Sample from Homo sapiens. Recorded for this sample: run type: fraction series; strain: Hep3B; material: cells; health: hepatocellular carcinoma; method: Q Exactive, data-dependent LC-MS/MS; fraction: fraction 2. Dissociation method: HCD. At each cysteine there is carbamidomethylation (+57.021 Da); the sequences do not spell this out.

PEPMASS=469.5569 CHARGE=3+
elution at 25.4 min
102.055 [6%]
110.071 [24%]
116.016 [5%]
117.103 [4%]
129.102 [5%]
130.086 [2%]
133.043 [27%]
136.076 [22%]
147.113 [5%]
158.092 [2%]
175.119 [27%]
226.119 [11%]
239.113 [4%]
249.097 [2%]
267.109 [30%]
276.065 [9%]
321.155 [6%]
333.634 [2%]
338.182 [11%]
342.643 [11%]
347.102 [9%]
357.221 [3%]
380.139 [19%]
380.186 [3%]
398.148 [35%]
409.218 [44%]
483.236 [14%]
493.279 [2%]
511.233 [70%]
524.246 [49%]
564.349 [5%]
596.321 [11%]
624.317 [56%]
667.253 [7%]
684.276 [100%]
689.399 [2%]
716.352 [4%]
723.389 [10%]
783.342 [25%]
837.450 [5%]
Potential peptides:
- HEMILVCDAYR	0.99
Mods: only the fixed ones
Calculated monoisotopic mass: 1405.6482 Da
Matched intensity: 92%
Cleavages seen: 9 of 10
Protein: Coatomer subunit beta (COPB1, P53618)
Residues: 96-106
Taxon: Homo sapiens
Observed mass: 1405.649 Da
Peaks accounted for: y1 = 175.119, y2 = 338.182, y3 = 409.218, y4 = 524.246, y5 = 684.276, y5++ = 342.643, y6 = 783.342, b2 = 267.109, b3 = 398.148, b4 = 511.233, b5 = 624.317, b6 = 723.389, y1-NH3 = 158.092, y2-NH3 = 321.155, y5-NH3 = 667.253, y5-H2O++ = 333.634, b2-H2O = 249.097, b3-H2O = 380.139, a2 = 239.113, a4 = 483.236, a5 = 596.321, int CD = 276.065, int CDA = 347.102, imm(E) = 102.055, imm(H) = 110.071, imm(C(cam)) = 133.043, imm(Y) = 136.076